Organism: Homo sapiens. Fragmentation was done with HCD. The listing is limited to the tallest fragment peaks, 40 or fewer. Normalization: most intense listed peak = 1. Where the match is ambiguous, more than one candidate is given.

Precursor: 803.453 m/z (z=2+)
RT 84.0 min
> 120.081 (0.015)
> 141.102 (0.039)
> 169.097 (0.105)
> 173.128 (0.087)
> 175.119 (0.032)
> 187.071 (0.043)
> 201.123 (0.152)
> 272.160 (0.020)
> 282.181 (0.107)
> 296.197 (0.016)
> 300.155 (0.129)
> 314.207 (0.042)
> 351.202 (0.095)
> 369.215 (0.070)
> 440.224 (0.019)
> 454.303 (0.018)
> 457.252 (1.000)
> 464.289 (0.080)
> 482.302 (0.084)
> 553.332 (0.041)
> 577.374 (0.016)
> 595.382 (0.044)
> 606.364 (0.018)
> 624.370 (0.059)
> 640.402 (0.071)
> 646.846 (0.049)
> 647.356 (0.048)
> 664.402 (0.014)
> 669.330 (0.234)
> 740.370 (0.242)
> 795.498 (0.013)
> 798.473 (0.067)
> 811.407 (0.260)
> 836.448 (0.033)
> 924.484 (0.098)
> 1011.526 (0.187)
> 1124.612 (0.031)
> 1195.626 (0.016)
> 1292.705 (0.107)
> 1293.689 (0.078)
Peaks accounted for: y(1) +R 175.119 | y(4) +PGQ 457.252 | y(6) +PD 669.330 | y(7) +A 740.370 | y(8) +A 811.407 | y(9) +L 924.484 | y(10) +S 1011.526 | y(11) +L 1124.612 | y(13) +PA 1292.705 | y(13)^2 646.846 | b(2) +SL 201.123 | b(3) +L 314.207 | b(5) +PA 482.302 | b(6) +L 595.382 | b(8) +SL 795.498 | y(4)-NH3 440.224 | b(3)-H2O 296.197 | b(5)-H2O 464.289 | b(6)-H2O 577.374 | b(7)-H2O 664.402 | a(2) 173.128 | a(5) 454.303 | int PA-CO 141.102 | int PA 169.097 | int ALS 272.160 | int LPA 282.181 | int PALS 369.215 | int PALSLA 553.332
Candidate: SLLPALSLAAPDPGQR
Probability: 99%
Chemical formula: C71H120N20O22
Bonds covered: 10 of 15
From protein: Adrenocortical dysplasia protein homolog (ACD, Q96AP0)
Position in protein: 295-310
Neutral mass: 1604.891 Da
Order taken from the database: S1-L2, P4-A5, P11-D12, P13-Q15